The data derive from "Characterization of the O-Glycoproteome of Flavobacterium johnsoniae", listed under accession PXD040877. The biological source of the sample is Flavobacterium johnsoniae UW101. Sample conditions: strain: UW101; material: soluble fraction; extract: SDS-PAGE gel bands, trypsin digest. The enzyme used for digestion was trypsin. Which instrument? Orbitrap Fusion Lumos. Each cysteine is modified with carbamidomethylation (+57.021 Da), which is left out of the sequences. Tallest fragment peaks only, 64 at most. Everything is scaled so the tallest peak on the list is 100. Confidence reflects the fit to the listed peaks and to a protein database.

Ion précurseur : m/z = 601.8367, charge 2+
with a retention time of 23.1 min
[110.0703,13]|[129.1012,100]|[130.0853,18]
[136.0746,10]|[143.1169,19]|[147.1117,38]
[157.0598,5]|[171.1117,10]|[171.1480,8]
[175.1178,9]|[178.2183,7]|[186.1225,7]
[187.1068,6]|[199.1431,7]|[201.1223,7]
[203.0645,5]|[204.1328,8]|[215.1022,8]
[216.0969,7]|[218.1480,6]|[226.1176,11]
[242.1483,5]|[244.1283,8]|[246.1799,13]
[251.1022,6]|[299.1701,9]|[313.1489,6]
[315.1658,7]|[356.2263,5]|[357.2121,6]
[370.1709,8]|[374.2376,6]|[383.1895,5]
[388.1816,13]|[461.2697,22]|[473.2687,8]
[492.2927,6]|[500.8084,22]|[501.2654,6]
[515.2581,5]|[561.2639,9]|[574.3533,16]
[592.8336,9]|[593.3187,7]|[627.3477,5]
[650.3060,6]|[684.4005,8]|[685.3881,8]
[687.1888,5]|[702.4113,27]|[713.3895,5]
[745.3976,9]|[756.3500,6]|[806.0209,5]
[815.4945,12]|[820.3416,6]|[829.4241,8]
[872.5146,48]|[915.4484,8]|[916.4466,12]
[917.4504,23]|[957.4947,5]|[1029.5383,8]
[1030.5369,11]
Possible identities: {"SDKGIQLSQVK": "high"}
Modifications: none
Monoisotopic mass: 1201.6667 Da
Precursor mass error: -6.5 ppm
Matched intensity: 68%
Backbone bonds with an ion: 9 of 10
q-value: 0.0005
Measured neutral mass: 1201.659 Da
Annotated peaks:
[110.0703,13] "?"|[129.1012,100] "y1-18"|[130.0853,18] "y1-17"
[136.0746,10] "?"|[143.1169,19] "GI-28 internal"|[147.1117,38] "y1"
[157.0598,5] "?"|[171.1117,10] "GI internal"|[171.1480,8] "?"
[175.1178,9] "?"|[178.2183,7] "?"|[186.1225,7] "KG internal"
[187.1068,6] "?"|[199.1431,7] "?"|[201.1223,7] "LS internal"
[203.0645,5] "b2"|[204.1328,8] "?"|[215.1022,8] "?"
[216.0969,7] "SQ internal"|[218.1480,6] "?"|[226.1176,11] "?"
[242.1483,5] "IQ internal"|[244.1283,8] "DK internal"|[246.1799,13] "y2"
[251.1022,6] "?"|[299.1701,9] "GIQ internal"|[313.1489,6] "b3-18"
[315.1658,7] "b6(2+)"|[356.2263,5] "y3-18"|[357.2121,6] "y3-17"
[370.1709,8] "b4-18"|[374.2376,6] "y3"|[383.1895,5] "?"
[388.1816,13] "b4"|[461.2697,22] "y4"|[473.2687,8] "a5"
[492.2927,6] "y9-17(2+)"|[500.8084,22] "y9(2+)"|[501.2654,6] "b5"
[515.2581,5] "?"|[561.2639,9] "?"|[574.3533,16] "y5"
[592.8336,9] "prec-18(2+)"|[593.3187,7] "prec-17(2+)"|[627.3477,5] "?"
[650.3060,6] "?"|[684.4005,8] "y6-18"|[685.3881,8] "y6-17"
[687.1888,5] "?"|[702.4113,27] "y6"|[713.3895,5] "?"
[745.3976,9] "?"|[756.3500,6] "?"|[806.0209,5] "?"
[815.4945,12] "y7"|[820.3416,6] "?"|[829.4241,8] "?"
[872.5146,48] "y8"|[915.4484,8] "?"|[916.4466,12] "?"
[917.4504,23] "?"|[957.4947,5] "b9"|[1029.5383,8] "?"
[1030.5369,11] "?"